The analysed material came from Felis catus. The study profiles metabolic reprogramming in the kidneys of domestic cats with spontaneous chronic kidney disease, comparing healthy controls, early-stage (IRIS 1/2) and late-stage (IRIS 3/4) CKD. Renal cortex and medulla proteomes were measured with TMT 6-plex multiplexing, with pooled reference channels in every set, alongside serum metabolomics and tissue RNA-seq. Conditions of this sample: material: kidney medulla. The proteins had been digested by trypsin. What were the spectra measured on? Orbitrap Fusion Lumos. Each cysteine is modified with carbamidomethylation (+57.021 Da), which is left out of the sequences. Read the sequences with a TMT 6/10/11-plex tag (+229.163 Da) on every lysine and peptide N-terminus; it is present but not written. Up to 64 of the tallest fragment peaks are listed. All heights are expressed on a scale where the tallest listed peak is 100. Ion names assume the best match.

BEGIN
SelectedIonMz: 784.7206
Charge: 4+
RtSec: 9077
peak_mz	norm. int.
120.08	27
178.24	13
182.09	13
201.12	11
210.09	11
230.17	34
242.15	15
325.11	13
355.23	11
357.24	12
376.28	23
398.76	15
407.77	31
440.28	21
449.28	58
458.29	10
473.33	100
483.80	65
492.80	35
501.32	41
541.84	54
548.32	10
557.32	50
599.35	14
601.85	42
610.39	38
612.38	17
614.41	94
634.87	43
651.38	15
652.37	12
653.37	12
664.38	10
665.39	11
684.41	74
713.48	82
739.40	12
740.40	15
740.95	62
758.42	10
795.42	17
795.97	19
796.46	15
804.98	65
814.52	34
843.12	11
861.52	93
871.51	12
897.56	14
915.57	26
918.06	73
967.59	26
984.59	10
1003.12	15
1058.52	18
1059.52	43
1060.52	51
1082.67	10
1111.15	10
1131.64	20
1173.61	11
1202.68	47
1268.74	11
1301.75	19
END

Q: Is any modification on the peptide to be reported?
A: No, nothing to report.

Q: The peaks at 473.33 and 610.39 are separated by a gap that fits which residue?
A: They sit 137.06 apart, and that matches histidine (H) (residue mass 137.06).

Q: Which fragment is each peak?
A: [(376.28, "y(1)+ +K"), (473.33, "y(2)+ +P"), (610.39, "y(3)+ +H"), (1082.67, "y(5)+ +KD"), (541.84, "y(5)++"), (599.35, "y(6)++ +D"), (1268.74, "y(7)+ +A"), (634.87, "y(7)++"), (684.41, "y(8)++ +V"), (740.95, "y(9)++ +L"), (804.98, "y(10)++ +Q"), (861.52, "y(11)++ +L"), (918.06, "y(12)++ +L"), (612.38, "y(12)+++"), (967.59, "y(13)++ +V"), (1003.12, "y(14)++ +A"), (1111.15, "y(16)++ +SE"), (501.32, "b(3)+ +TGI"), (614.41, "b(4)+ +I"), (713.48, "b(5)+ +V"), (814.52, "b(6)+ +T"), (915.57, "b(7)+ +T"), (1131.64, "b(9)+ +SE"), (1202.68, "b(10)+ +A"), (1301.75, "b(11)+ +V"), (795.97, "y(10)-H2O++"), (796.46, "y(10)-NH3++"), (897.56, "b(7)-H2O+"), (984.59, "b(8)-H2O+"), (201.12, "int VT"), (242.15, "int LQ"), (355.23, "int LLQ"), (230.17, "tag ion")]

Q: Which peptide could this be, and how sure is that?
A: TGIIVTTSEAVLLQLVADKDHPK
Chance of being right: 99%